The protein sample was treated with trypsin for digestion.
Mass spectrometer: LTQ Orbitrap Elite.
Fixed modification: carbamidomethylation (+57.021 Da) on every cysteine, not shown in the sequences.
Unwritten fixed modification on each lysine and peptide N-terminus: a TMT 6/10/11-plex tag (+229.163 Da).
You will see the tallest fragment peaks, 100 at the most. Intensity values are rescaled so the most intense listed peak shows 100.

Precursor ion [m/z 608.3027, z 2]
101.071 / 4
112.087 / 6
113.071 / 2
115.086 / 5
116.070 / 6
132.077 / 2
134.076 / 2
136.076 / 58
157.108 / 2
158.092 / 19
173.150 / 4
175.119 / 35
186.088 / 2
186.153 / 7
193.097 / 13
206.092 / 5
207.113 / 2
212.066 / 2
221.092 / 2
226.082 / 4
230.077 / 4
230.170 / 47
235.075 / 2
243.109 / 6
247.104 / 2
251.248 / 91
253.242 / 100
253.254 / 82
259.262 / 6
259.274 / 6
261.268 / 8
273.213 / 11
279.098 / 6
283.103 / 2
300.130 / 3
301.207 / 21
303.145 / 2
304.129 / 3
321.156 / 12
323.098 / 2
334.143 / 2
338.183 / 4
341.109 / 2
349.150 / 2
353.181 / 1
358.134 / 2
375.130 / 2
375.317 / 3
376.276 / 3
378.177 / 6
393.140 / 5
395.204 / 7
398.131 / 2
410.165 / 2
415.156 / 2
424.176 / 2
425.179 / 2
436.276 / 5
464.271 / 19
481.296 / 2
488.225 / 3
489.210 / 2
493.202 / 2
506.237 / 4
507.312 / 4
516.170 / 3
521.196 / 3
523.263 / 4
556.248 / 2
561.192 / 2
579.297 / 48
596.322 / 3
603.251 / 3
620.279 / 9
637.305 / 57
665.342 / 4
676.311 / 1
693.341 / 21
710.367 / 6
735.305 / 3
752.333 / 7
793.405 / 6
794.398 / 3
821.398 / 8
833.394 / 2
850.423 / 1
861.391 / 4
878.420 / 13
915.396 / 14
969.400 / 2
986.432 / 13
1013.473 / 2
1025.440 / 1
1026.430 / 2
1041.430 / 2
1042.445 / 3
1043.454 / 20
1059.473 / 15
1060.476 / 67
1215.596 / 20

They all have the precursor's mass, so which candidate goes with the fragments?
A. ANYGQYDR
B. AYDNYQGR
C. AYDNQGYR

C fits best.

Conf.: high, 99%
What each peak is: 136.076: Y immonium; 637.305: y5; 579.297: b3; 230.170: intact tag; 175.119: y1; 693.341: b4; 301.207: b1; 1215.596: p; 158.092: y1-NH3; 464.271: b2; 915.396: y7; 878.420: b6; 321.156: y2-NH3; 273.213: a1; 620.279: y5-NH3; 821.398: b5; 395.204: y3; 752.333: y6; 378.177: y3-NH3; 793.405: a5; 112.087: R-NH3 immonium; 393.140: int. YDN; 436.276: a2; 101.071: Q immonium; 523.263: y4; 506.237: y4-NH3; 665.342: a4; 338.183: y2; 861.391: b6-NH3; 300.130: int. NQG; 735.305: y6-NH3; 521.196: int. YDNQ; 358.134: int. DNQ; 415.156: int. DNQG; 349.150: int. QGY; 157.108: y1-H2O; 676.311: b4-NH3; 850.423: a6